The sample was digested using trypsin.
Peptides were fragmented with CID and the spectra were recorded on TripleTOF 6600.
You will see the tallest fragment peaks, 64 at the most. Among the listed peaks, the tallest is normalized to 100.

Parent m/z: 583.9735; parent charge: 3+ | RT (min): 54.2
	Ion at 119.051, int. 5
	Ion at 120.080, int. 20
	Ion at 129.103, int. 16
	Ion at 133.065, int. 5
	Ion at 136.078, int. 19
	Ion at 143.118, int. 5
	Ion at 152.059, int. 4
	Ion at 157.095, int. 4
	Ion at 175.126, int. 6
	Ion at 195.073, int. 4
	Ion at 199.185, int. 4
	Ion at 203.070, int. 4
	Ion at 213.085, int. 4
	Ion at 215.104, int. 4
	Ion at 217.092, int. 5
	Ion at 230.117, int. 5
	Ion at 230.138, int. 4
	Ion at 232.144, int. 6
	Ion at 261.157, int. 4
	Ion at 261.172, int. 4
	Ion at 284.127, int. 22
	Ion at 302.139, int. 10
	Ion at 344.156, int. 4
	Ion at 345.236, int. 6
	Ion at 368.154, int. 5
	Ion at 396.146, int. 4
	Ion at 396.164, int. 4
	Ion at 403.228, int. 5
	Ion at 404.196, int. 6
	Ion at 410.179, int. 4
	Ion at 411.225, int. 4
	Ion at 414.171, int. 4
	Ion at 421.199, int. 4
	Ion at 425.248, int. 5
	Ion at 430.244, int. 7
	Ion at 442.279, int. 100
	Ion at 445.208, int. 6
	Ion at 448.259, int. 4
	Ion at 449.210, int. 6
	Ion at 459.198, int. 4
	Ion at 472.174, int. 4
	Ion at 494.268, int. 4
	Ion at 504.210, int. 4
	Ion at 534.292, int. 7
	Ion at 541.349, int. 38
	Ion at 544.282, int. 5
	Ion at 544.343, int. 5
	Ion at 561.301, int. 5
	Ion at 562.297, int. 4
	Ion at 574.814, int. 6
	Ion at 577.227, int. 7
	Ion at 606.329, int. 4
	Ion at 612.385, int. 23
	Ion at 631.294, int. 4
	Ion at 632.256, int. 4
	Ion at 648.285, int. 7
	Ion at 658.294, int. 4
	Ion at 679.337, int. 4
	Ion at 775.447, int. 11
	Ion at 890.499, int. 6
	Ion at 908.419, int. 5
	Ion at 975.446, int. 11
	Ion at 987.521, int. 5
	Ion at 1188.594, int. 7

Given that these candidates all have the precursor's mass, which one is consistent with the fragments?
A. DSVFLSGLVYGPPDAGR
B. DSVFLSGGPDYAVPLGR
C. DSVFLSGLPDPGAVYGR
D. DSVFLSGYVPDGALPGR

Answer: B

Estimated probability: 99%
Peak assignments: imm F at 120.080, imm Y at 136.078, b_2 at 203.070, y_2 at 232.144, b_3-H2O at 284.127, b_3 at 302.139, y_4-NH3 at 425.248, y_4 at 442.279, b_4 at 449.210, y_9²⁺ at 494.268, a_5 at 534.292, y_5 at 541.349, b_5-H2O at 544.282, b_5 at 562.297, y_6 at 612.385, y_7 at 775.447, b_10 at 975.446, y_9 at 987.521, y_12 at 1188.594